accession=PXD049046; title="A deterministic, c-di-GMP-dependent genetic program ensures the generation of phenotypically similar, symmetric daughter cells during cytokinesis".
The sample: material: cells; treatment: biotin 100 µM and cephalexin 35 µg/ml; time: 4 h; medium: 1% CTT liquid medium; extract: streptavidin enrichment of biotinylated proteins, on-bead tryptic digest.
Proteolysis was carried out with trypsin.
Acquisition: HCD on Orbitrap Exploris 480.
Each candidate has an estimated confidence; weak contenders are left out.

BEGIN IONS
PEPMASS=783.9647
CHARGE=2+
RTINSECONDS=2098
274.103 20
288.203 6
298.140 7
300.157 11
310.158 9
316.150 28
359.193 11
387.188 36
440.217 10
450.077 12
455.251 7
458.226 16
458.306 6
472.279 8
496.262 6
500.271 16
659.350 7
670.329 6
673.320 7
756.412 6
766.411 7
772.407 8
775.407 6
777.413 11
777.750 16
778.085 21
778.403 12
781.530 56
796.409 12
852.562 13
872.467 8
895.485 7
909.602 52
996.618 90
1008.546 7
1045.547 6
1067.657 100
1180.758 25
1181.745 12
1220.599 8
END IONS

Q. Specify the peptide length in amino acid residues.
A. 16 amino acid residues.

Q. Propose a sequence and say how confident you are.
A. LSDALASGAPILAVIR
Match confidence: 99%

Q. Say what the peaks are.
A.
1067.657  y11
996.618  y10
781.530  y7
387.188  b4
316.150  b3
274.103  SDA internal
500.271  b5
852.562  y8
359.193  a4
300.157  DAL internal
472.279  a5
298.140  b3-H2O
458.306  y4
288.203  y2

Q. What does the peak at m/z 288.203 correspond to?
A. Ion y2 is the peak at m/z 288.203: the last 2 residues (IR), charge 1+.

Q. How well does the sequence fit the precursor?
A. Theory gives m/z 783.9643; the error is then +0.5 ppm.

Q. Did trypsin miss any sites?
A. It has none.

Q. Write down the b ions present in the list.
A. b3, b4 and b5.